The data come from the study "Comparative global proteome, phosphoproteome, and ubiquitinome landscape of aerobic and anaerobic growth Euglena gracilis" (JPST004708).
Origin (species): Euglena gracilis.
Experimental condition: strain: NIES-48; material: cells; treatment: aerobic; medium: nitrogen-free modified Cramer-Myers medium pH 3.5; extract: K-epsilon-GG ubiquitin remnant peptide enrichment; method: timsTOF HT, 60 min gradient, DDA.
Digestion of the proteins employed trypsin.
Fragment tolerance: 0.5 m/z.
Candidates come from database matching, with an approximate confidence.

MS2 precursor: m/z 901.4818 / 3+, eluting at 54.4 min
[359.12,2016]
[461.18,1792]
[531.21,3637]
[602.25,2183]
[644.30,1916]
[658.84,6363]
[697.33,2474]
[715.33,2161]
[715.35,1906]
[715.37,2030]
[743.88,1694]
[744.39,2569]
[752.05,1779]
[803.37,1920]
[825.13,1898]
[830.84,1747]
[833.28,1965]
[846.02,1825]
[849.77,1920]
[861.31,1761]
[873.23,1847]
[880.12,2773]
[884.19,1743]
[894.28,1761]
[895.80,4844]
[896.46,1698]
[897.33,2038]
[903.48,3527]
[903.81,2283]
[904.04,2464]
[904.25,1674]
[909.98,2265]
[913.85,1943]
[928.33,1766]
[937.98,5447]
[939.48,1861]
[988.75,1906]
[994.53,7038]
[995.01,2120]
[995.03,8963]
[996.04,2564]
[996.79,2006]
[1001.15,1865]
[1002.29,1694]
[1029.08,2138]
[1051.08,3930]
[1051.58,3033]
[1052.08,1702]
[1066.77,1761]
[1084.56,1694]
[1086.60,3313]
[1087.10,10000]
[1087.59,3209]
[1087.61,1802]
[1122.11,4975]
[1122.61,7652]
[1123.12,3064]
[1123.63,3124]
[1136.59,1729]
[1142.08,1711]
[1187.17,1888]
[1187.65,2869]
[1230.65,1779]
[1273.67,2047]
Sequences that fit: {"VGSSEAALLQM(ox)LGIKPFFYGM(ox)AIVK": "firm"}
Chemical formula: C125H200N28O34S2 | Monoisotopic mass: 2701.4223 Da | Mass error: +0.5 ppm | Bond coverage: 11 of 24 | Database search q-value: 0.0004 | Residues whose order the peaks leave open: V1-G2, S4-E5, Q10-L12, G13-I14, K15-F17, F18-A22, I23-K25
Identified fragments:
1087.10,y19(2+)
995.03,y17(2+)
1122.61,y20(2+)
658.84,y11(2+)
937.98,y16(2+)
895.80,prec-H2O(3+)
1051.08,y18(2+)
531.21,b6
880.12,b17(2+)
744.39,y13(2+)
697.33,b8-H2O
602.25,b7
715.33,b8 or y12(2+)
1273.67,b13 or y23(2+)
359.12,y3
849.77,y23(3+)
939.48,b10-NH3
1230.65,y22(2+)